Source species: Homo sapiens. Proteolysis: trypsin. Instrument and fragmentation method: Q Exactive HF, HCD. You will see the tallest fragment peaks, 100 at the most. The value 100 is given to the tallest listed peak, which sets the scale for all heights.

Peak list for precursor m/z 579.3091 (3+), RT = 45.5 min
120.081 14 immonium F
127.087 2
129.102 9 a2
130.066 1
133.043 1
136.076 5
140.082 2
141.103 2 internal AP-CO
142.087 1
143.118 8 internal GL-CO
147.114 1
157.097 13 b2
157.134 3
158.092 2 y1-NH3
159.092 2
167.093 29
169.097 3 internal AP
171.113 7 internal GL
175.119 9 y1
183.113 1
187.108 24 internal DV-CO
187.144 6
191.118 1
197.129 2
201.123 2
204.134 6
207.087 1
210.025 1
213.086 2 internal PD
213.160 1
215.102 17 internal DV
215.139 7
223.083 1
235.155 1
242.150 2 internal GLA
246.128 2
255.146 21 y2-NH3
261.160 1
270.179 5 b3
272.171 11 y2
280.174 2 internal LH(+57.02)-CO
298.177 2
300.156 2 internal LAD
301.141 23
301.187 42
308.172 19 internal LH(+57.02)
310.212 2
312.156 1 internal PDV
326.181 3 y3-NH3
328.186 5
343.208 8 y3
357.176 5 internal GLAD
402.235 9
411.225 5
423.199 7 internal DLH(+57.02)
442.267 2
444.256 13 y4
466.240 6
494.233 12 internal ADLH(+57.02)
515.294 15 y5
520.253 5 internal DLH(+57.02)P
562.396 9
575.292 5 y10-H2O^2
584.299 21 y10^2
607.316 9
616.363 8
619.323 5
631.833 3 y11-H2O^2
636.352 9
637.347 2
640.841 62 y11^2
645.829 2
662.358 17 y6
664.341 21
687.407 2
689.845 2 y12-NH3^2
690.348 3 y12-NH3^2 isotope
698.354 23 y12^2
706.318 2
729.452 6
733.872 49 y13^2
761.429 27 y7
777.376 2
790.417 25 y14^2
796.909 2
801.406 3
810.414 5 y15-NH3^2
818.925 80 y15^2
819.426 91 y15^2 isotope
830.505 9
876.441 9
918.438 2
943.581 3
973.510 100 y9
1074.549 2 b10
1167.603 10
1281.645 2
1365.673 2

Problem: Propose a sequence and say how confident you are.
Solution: VGLADLH(+57.02)PDVFATAPR
Match confidence: very likely